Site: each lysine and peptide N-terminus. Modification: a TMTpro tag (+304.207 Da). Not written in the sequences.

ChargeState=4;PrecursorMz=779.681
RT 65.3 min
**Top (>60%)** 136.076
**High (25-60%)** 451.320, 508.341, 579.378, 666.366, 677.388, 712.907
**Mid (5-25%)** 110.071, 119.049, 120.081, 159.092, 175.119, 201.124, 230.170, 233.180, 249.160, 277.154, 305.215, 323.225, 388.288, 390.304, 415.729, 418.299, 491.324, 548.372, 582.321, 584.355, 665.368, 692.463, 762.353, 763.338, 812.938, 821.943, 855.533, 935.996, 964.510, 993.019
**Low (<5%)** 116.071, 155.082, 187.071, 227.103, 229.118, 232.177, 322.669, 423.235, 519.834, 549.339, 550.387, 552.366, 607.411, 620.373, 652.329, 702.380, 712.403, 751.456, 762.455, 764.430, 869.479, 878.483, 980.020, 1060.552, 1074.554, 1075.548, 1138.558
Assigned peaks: 136.08 = immonium Y | 187.07 = int(GE) | 201.12 = int(SL) | 229.12 = int(LD) | 249.16 = int(YL-CO) | 277.15 = int(YL) | 305.22 = whole tag | 390.30 = a1 | 418.30 = b1 | 451.32 = y1 | 491.32 = b3 2+ | 508.34 = y2 | 519.83 = b4 2+ | 549.34 = b2 | 579.38 = y3 | 584.36 = b5 2+ | 677.39 = b7 2+ | 692.46 = y4 | 712.91 = b8 2+ | 812.94 = b10-H2O 2+ | 821.94 = b10 2+ | 855.53 = y5 | 869.48 = b11-H2O 2+ | 878.48 = b11 2+ | 936.00 = b12 2+ | 964.51 = b13 2+ | 993.02 = b14 2+ | 1074.55 = b15 2+
Sequence: IMKGEADAMSLDGGYLYIAGK
P(correct): 99%
Modified residues: only the fixed ones; Formula: C121[13C]21H230N26[15N]6O40S2; Monoisotopic mass: 3114.6915 Da; Bonds covered: 18 of 20; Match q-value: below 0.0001; Protein match: Serotransferrin (TF, Q29443); Residues: 403-423; Species: Bos taurus

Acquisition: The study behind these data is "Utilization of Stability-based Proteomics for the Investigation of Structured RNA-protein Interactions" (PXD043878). Taxonomy: Homo sapiens. Experimental condition: strain: LNCaP; material: nuclear lysate. Proteolysis was carried out with trypsin. Instrument: Orbitrap Exploris 480, HCD.